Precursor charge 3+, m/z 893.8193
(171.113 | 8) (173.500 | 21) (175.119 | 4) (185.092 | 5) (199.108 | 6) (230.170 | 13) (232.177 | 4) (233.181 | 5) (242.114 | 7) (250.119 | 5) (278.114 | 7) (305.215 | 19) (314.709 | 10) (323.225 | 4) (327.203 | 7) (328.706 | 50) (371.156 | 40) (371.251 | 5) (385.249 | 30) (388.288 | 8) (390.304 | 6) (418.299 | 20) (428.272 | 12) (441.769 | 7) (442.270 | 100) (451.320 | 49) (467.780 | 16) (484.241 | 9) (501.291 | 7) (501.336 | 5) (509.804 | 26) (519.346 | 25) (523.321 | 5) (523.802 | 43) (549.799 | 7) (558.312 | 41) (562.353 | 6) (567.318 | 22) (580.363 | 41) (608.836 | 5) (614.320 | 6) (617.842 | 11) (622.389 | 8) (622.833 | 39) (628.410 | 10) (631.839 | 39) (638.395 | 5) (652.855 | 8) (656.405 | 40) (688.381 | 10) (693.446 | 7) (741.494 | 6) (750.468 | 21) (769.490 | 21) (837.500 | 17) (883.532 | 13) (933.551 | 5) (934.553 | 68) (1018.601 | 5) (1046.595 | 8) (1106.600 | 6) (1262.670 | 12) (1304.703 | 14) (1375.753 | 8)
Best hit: (tmtpro)-ITHLNYSELPTGDPSGIEK(tmtpro) 99%
Modifications: a TMTpro tag on the N-terminus and a TMTpro tag on K19 | Calculated mass: 2678.4412 Da | Share of listed intensity explained: 84% | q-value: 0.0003
Assigned peaks: int. GI at 171.113, int. PS at 185.092, int. PT at 199.108, int. PSG at 242.114, int. NY-CO at 250.119, int. NY at 278.114, intact tag at 305.215, b(3)++ at 328.706, int. PTGD at 371.156, b(4)++ at 385.249, a(1) at 390.304, b(1) at 418.299, b(5)++ at 442.270, y(1) at 451.320, y(6)++ at 467.780, int. PSGIE at 484.241, b(2)-H2O at 501.336, b(2) at 519.346, b(6)++ at 523.802, b(7)-H2O++ at 558.312, y(2)-H2O at 562.353, b(7)++ at 567.318, y(2) at 580.363, b(8)-H2O++ at 622.833, a(3) at 628.410, b(8)++ at 631.839, b(3)-H2O at 638.395, y(10)++ at 652.855, b(3) at 656.405, b(9)++ at 688.381, y(3) at 693.446, a(4) at 741.494, y(4) at 750.468, b(4) at 769.490, y(5) at 837.500, b(5) at 883.532, y(6) at 934.553, a(6) at 1018.601, b(6) at 1046.595, y(8) at 1106.600, b(8) at 1262.670, y(10) at 1304.703, b(9) at 1375.753

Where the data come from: The sample was obtained from Rattus norvegicus. The sample: material: whole brain. Proteolytic enzyme: trypsin. Fragmentation by HCD; spectra measured on Orbitrap Fusion.